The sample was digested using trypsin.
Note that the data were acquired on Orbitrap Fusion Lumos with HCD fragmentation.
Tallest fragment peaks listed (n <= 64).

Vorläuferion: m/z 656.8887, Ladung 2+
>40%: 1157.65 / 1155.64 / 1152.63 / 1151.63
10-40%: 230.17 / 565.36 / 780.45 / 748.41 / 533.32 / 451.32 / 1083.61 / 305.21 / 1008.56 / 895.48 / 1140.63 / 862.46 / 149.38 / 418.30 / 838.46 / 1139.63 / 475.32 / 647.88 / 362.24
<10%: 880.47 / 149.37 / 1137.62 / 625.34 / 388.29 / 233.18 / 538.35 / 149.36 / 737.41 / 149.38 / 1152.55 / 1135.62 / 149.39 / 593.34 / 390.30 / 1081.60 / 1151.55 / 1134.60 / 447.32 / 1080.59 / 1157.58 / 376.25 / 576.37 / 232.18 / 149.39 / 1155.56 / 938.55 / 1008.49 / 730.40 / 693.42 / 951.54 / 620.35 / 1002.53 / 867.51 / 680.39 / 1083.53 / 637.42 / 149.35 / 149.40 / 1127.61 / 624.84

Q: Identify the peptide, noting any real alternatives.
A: [+304.2071]-GITGDNK[+304.2071] - confident

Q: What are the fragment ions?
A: 305.21 cleaved tag, 362.24 b1, 447.32 a2, 451.32 y1, 475.32 b2, 565.36 y2, 576.37 b3, 647.88 parent-H2O^2, 680.39 y3, 730.40 b5-H2O, 737.41 y4, 748.41 b5, 838.46 y5, 862.46 b6, 951.54 y6